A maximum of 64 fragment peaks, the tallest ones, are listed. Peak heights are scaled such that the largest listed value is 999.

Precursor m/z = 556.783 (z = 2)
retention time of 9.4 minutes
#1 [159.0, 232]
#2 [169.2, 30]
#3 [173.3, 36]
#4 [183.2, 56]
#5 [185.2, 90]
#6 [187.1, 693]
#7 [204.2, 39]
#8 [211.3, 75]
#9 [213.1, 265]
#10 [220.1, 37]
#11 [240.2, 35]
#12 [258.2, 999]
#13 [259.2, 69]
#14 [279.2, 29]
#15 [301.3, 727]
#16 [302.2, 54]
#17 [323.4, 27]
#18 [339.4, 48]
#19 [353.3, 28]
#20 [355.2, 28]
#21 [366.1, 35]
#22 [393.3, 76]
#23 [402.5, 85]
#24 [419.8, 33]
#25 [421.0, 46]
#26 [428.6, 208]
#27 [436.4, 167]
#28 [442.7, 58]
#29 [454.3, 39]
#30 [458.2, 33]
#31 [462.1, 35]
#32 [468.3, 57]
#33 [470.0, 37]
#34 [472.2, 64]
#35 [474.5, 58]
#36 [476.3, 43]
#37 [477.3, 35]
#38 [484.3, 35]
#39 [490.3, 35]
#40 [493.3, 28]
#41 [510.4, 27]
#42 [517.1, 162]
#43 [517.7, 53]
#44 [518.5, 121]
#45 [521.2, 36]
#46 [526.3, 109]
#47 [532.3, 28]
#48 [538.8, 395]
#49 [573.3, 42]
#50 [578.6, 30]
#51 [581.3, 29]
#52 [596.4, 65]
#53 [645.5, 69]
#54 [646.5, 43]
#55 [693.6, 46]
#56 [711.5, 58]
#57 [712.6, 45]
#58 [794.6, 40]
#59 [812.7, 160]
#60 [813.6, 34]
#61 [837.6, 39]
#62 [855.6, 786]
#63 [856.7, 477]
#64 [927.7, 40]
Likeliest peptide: DAAPLQDTPGK
Estimated probability: 99%
Elemental formula: C47H77N13O18 | Backbone bonds with an ion: 8 of 10 | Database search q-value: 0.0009 | From protein: Ciliary microtubule inner protein 2A (Cimip2a, Q9D4K5) | Species: Mus musculus | Measured neutral mass: 1111.551 Da
Assigned peaks: a2+ 159.0; b2-H2O+ 169.2; b2+ 187.1; y2+ 204.2; b3-H2O+ 240.2; b3+ 258.2; y3+ 301.3; b4+ 355.2; y4+ 402.5; y8++ 428.6; b5+ 468.3; b6+ 596.4; b7+ 711.5; b8-H2O+ 794.6; y8-H2O+ 837.6; y8+ 855.6; y8+ M+1 856.7

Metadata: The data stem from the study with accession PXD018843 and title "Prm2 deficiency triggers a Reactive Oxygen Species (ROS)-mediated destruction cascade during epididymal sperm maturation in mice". Sample species: Mus musculus. Protease used: trypsin. MS/MS on LTQ Orbitrap Elite, fragmentation by CID. MS2 resolution: low (0.5 m/z tolerance).